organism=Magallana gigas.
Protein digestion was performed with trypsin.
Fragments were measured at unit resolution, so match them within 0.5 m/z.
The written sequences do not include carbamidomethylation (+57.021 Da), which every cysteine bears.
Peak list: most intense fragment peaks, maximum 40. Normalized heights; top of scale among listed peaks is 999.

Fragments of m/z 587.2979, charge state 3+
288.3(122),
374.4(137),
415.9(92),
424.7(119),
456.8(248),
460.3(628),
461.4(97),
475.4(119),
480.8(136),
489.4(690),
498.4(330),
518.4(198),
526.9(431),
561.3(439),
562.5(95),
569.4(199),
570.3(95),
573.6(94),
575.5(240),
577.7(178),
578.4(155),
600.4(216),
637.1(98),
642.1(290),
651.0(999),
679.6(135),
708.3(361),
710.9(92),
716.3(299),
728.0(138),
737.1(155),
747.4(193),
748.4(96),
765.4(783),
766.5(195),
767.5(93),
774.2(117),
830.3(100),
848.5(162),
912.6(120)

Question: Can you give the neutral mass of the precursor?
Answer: It is 1758.872 Da, since (m/z − 1.00728) × 3 gives that value.

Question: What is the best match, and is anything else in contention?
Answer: {"AHLPVNESFGFTGDLR": "confident, 99%"}

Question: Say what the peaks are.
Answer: b12²⁺ 651.0, y7 765.4, b9-H2O²⁺ 489.4, y4 460.3, y5 561.3, b10²⁺ 526.9, y6 708.3, b9²⁺ 498.4, y8²⁺ 456.8, b11²⁺ 600.4, y7 iso1 766.5, y7-H2O 747.4, b8 848.5, b14²⁺ 737.1, b14-H2O²⁺ 728.0, b13²⁺ 679.6, y2 288.3, y8 912.6, b8²⁺ 424.7, y4 iso1 461.4, y5 iso1 562.5, b8-H2O²⁺ 415.9

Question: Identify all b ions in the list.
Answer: b8, b9, b10, b11, b12, b13 and b14.